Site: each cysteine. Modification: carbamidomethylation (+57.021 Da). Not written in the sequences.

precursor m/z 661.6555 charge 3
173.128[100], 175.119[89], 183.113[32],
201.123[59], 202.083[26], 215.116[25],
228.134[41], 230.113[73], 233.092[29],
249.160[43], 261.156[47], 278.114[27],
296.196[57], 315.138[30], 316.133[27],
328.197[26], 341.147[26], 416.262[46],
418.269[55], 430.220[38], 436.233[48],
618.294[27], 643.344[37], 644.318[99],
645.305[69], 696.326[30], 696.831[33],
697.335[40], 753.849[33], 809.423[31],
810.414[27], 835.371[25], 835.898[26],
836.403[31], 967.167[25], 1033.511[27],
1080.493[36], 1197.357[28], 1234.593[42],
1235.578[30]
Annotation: y2 = 261.156, y6 = 696.326, y7 = 809.423, y9 = 1033.511, y11 = 1234.593, y13²⁺ = 696.831, y14²⁺ = 753.849, y15²⁺ = 835.371, b2 = 201.123, b12²⁺ = 644.318, b2-H2O = 183.113, b3-H2O = 296.196, a2 = 173.128, y13²⁺ iso1 = 697.335
Call: LSLYNSANSSHINSSFNK - 99%
Molecular formula: C85H131N25O30
Intensity explained: 40%
Order not fixed by the main ion series: L1-S2, S6-A7, N8-S9, S10-H11, N13-F16, N17-K18

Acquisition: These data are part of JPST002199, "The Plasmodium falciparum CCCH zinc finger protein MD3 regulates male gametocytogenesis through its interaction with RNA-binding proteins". The sample: organism: Plasmodium falciparum. Proteins were cut into peptides with trypsin. The data were collected using HCD fragmentation.